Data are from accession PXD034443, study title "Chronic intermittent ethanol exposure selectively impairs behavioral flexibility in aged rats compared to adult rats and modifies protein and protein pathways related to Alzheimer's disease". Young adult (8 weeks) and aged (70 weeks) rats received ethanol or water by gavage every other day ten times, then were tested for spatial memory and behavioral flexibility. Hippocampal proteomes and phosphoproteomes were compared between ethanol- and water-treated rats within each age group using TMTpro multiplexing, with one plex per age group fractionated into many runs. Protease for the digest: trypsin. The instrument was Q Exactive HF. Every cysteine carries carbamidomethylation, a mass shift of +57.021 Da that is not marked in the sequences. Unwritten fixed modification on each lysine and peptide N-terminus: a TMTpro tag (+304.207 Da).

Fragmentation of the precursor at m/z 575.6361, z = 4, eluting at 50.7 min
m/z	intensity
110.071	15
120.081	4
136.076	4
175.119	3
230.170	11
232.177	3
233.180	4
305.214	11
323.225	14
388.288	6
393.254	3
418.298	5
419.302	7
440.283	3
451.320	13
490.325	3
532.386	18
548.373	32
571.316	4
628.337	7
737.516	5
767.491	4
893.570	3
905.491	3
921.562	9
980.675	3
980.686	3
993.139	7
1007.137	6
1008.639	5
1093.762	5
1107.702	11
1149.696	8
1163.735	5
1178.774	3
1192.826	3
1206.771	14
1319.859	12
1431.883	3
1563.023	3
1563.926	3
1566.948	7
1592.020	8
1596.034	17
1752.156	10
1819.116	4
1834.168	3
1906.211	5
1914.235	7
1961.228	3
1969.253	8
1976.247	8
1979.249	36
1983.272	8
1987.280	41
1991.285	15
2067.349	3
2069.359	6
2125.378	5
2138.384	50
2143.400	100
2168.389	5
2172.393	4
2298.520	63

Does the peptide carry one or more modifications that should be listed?
No reportable modification.

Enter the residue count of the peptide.
9 residues.

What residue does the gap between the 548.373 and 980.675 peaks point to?
Between the peaks lies a gap of 432.302, matching lysine (K) with a TMTpro tag, for which the residue mass is 432.302.

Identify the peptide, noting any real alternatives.
KLEQVIKPK (almost certain, 99%)

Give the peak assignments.
305.21 cleaved tag, 451.32 y1, 490.33 b3^2, 548.37 y2, 737.52 b1, 980.68 y3, 1093.76 y4, 1107.70 b4, 1178.77 a5, 1192.83 y5, 1206.77 b5, 1319.86 b6, 1563.02 y8, 1752.16 b7